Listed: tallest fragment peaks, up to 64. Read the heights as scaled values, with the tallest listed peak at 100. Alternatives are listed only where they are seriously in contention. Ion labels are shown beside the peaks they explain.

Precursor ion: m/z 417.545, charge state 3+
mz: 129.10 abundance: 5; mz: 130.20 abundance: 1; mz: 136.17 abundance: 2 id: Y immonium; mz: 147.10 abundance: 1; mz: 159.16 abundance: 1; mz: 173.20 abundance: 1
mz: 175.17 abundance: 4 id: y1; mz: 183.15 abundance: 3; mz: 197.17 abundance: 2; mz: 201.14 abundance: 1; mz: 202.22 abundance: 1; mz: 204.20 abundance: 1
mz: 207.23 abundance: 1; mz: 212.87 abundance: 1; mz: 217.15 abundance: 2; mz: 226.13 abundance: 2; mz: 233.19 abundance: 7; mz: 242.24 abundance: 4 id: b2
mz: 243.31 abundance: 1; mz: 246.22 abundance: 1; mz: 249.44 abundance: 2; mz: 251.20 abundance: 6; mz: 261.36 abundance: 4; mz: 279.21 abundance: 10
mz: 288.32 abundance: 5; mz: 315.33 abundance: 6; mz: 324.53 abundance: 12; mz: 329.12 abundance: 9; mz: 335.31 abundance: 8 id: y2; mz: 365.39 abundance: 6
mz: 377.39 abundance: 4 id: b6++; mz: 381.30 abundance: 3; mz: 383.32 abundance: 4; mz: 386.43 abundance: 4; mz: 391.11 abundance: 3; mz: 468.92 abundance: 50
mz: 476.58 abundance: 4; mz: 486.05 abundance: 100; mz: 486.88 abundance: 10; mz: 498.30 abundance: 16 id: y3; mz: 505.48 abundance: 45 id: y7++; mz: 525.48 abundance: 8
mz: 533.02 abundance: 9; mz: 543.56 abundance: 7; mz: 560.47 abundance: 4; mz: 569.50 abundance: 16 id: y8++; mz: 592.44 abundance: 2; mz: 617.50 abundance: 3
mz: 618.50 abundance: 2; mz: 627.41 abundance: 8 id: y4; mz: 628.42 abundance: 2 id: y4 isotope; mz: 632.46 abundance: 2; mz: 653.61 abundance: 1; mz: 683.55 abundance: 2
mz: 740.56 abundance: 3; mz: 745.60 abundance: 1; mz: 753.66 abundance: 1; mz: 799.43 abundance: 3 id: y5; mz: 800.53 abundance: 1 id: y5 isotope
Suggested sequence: LKPID[Carbamidomethyl]EYC[Carbamidomethyl]R, moderate, 65%; LKPIDE[Carbamidomethyl]YC[Carbamidomethyl]R, very low, 10%
Positional isomers that this scan does not fully resolve.
Precursor neutral mass: 1249.613 Da

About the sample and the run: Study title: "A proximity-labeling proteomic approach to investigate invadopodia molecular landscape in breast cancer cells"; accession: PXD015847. Taxonomy: Homo sapiens. BioID proximity biotinylation was used to map the in-cell neighbours of the invadopodia protein Tks5 in MDA-MB-231 breast cancer cells seeded on gelatin. Biotinylated proteins captured from cells expressing full-length Tks5-BirA*, PX-domain-deleted Tks5-BirA* (short form, not localized to invadopodia) or BirA* alone were compared by label-free quantification, with biological duplicates each injected three times. The sample: strain: MDA-MB-231; material: cells; extract: avidin pulldown of biotinylated proteins. Enzyme: trypsin. The spectra were recorded on LTQ Orbitrap Velos. The fragment scans are low resolution (about ±0.5 m/z).